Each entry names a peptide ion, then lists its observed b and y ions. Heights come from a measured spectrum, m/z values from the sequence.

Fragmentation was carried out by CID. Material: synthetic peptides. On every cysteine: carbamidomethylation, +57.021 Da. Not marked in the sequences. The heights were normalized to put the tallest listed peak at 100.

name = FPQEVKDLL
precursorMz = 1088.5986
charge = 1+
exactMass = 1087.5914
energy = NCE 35
|| MZ || norm. int. % || label ||
|| 360.213 || 1 || y3 ||
|| 373.187 || 1 || b3 ||
|| 488.308 || 8 || y4 ||
|| 502.230 || 7 || b4 ||
|| 587.376 || 5 || y5 ||
|| 601.298 || 19 || b5 ||
|| 716.419 || 5 || y6 ||
|| 729.393 || 18 || b6 ||
|| 844.420 || 27 || b7 ||
|| 844.477 || 27 || y7 ||
|| 941.530 || 2 || y8 ||
|| 957.504 || 100 || b8 ||

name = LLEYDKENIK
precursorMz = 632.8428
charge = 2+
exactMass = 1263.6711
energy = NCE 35
|| MZ || norm. int. % || label ||
|| 227.175 || 27 || b2 ||
|| 260.197 || 7 || y2 ||
|| 316.192 || 4 || y5^2+ ||
|| 356.218 || 20 || b3 ||
|| 374.240 || 17 || y3 ||
|| 446.227 || 5 || b7^2+ ||
|| 455.237 || 13 || y7^2+ ||
|| 503.248 || 27 || b8^2+ ||
|| 503.282 || 27 || y4 ||
|| 519.759 || 72 || y8^2+ ||
|| 559.790 || 8 || b9^2+ ||
|| 576.301 || 61 || y9^2+ ||
|| 746.404 || 40 || y6 ||
|| 762.403 || 3 || b6 ||
|| 891.446 || 22 || b7 ||
|| 909.468 || 89 || y7 ||
|| 1005.489 || 20 || b8 ||
|| 1038.510 || 100 || y8 ||
|| 1118.573 || 77 || b9 ||
|| 1151.594 || 4 || y9 ||

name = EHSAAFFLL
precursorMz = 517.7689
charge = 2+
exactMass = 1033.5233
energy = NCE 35
|| MZ || norm. int. % || label ||
|| 213.093 || 1 || b4^2+ ||
|| 245.186 || 23 || y2 ||
|| 267.109 || 1 || b2 ||
|| 322.145 || 1 || b6^2+ ||
|| 354.141 || 1 || b3 ||
|| 392.254 || 14 || y3 ||
|| 395.680 || 8 || b7^2+ ||
|| 425.178 || 1 || b4 ||
|| 452.222 || 100 || b8^2+ ||
|| 496.215 || 11 || b5 ||
|| 539.323 || 5 || y4 ||
|| 610.360 || 1 || y5 ||
|| 643.283 || 16 || b6 ||
|| 681.397 || 1 || y6 ||
|| 768.429 || 1 || y7 ||
|| 790.352 || 55 || b7 ||
|| 903.436 || 28 || b8 ||
|| 905.488 || 1 || y8 ||

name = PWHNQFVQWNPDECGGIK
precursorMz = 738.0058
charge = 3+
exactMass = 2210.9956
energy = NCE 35
|| MZ || norm. int. % || label ||
|| 211.103 || 1 || b3^2+ ||
|| 260.197 || 2 || y2 ||
|| 268.124 || 2 || b4^2+ ||
|| 284.139 || 6 || b2 ||
|| 317.218 || 1 || y3 ||
|| 332.154 || 2 || b5^2+ ||
|| 332.160 || 2 || y6^2+ ||
|| 374.240 || 7 || y4 ||
|| 389.674 || 1 || y7^2+ ||
|| 421.198 || 4 || b3 ||
|| 438.200 || 29 || y8^2+ ||
|| 455.222 || 15 || b7^2+ ||
|| 495.221 || 9 || y9^2+ ||
|| 519.251 || 22 || b8^2+ ||
|| 534.270 || 10 || y5 ||
|| 535.241 || 3 || b4 ||
|| 588.261 || 13 || y10^2+ ||
|| 612.291 || 25 || b9^2+ ||
|| 652.290 || 15 || y11^2+ ||
|| 663.300 || 21 || b5 ||
|| 663.313 || 21 || y6 ||
|| 669.312 || 80 || b10^2+ ||
|| 701.825 || 23 || y12^2+ ||
|| 717.839 || 19 || b11^2+ ||
|| 775.352 || 8 || b12^2+ ||
|| 775.359 || 8 || y13^2+ ||
|| 778.340 || 10 || y7 ||
|| 810.368 || 5 || b6 ||
|| 839.388 || 6 || y14^2+ ||
|| 839.873 || 6 || b13^2+ ||
|| 875.393 || 100 || y8 ||
|| 896.410 || 5 || y15^2+ ||
|| 909.437 || 15 || b7 ||
|| 919.889 || 9 || b14^2+ ||
|| 948.400 || 3 || b15^2+ ||
|| 976.910 || 5 || b16^2+ ||
|| 989.436 || 29 || y9 ||
|| 1033.452 || 5 || b17^2+ ||
|| 1037.495 || 20 || b8 ||
|| 1175.515 || 16 || y10 ||
|| 1223.574 || 4 || b9 ||
|| 1303.574 || 3 || y11 ||
|| 1337.617 || 4 || b10 ||
|| 1402.642 || 1 || y12 ||

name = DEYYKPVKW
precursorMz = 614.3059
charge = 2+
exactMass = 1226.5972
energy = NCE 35
|| MZ || norm. int. % || label ||
|| 205.097 || 19 || y1 ||
|| 245.077 || 40 || b2 ||
|| 265.160 || 1 || y4^2+ ||
|| 329.208 || 1 || y5^2+ ||
|| 333.192 || 27 || y2 ||
|| 398.679 || 1 || b6^2+ ||
|| 408.140 || 46 || b3 ||
|| 410.739 || 2 || y6^2+ ||
|| 432.261 || 2 || y3 ||
|| 492.271 || 100 || y7^2+ ||
|| 512.261 || 5 || b8^2+ ||
|| 529.313 || 53 || y4 ||
|| 556.792 || 50 || y8^2+ ||
|| 571.203 || 22 || b4 ||
|| 657.408 || 46 || y5 ||
|| 699.298 || 4 || b5 ||
|| 796.351 || 2 || b6 ||
|| 820.472 || 53 || y6 ||
|| 895.420 || 47 || b7 ||
|| 983.535 || 31 || y7 ||
|| 1023.515 || 70 || b8 ||

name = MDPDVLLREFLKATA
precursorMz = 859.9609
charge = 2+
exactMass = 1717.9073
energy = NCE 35
|| MZ || norm. int. % || label ||
|| 247.075 || 1 || b2 ||
|| 262.140 || 1 || y3 ||
|| 344.127 || 1 || b3 ||
|| 390.219 || 9 || y7^2+ ||
|| 390.235 || 9 || y4 ||
|| 459.154 || 2 || b4 ||
|| 468.269 || 1 || y8^2+ ||
|| 503.319 || 4 || y5 ||
|| 535.271 || 1 || b9^2+ ||
|| 558.223 || 6 || b5 ||
|| 581.353 || 1 || y10^2+ ||
|| 608.805 || 4 || b10^2+ ||
|| 630.887 || 22 || y11^2+ ||
|| 650.387 || 4 || y6 ||
|| 665.347 || 6 || b11^2+ ||
|| 671.307 || 8 || b6 ||
|| 688.401 || 2 || y12^2+ ||
|| 729.395 || 14 || b12^2+ ||
|| 736.927 || 100 || y13^2+ ||
|| 764.913 || 77 || b13^2+ ||
|| 779.430 || 9 || y7 ||
|| 784.391 || 6 || b7 ||
|| 794.441 || 8 || y14^2+ ||
|| 815.437 || 92 || b14^2+ ||
|| 935.531 || 8 || y8 ||
|| 940.492 || 5 || b8 ||
|| 1048.615 || 8 || y9 ||
|| 1069.535 || 7 || b9 ||
|| 1161.699 || 8 || y10 ||
|| 1216.603 || 13 || b10 ||
|| 1260.767 || 3 || y11 ||
|| 1329.687 || 35 || b11 ||
|| 1375.794 || 1 || y12 ||
|| 1457.782 || 4 || b12 ||
|| 1472.847 || 1 || y13 ||
|| 1528.819 || 1 || b13 ||
|| 1587.874 || 1 || y14 ||